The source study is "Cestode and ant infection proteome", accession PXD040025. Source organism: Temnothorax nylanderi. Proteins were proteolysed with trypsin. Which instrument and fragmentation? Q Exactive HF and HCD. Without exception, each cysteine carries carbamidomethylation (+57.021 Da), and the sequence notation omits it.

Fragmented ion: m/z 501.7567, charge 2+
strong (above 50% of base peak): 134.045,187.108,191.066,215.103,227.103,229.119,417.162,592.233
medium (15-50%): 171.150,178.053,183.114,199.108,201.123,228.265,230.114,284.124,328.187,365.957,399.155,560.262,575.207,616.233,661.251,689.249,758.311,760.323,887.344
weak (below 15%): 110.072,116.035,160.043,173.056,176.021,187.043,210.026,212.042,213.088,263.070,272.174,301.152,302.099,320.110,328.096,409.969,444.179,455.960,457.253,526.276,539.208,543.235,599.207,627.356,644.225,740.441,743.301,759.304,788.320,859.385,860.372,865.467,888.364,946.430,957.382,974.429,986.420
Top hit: M[Oxidation]DLNQLPR
Probability: 90%
Not ruled out: none in contention
Precursor mass error: +2.4 ppm; Intensity explained: 3%; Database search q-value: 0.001; Precursor neutral mass: 1001.499 Da; Order not fixed by the main ion series: M1-D2, N4-L6, P7-R8
Peak annotations: 272.174 is y2 | 627.356 is y5 | 740.441 is y6 | 263.070 is b2